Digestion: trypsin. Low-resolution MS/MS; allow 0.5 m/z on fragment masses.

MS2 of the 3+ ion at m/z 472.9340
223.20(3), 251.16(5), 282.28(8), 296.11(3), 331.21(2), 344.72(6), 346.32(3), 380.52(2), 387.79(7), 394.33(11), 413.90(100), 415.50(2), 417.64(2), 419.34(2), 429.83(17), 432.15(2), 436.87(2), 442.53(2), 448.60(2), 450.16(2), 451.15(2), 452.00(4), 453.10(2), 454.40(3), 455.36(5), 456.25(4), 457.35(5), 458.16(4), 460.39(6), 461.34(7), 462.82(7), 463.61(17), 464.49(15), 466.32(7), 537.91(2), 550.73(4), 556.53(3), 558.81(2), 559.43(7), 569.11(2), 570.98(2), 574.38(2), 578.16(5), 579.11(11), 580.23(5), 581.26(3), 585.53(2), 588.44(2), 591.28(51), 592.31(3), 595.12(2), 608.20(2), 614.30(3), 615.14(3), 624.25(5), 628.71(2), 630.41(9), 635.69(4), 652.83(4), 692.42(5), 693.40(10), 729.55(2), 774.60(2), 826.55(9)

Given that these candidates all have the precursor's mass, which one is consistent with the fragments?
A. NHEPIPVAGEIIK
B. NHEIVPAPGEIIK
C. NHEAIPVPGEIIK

Option A. The matched b and y ions number 13 for A, 5 for B and 7 for C.

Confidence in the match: 0.99
Assigned peaks:
y8++	413.90
b5	591.28
b8++	429.83
b11++	579.11
b7++	394.33
y6	630.41
y8	826.55
y5	559.43
b5 iso1	592.31
y7	729.55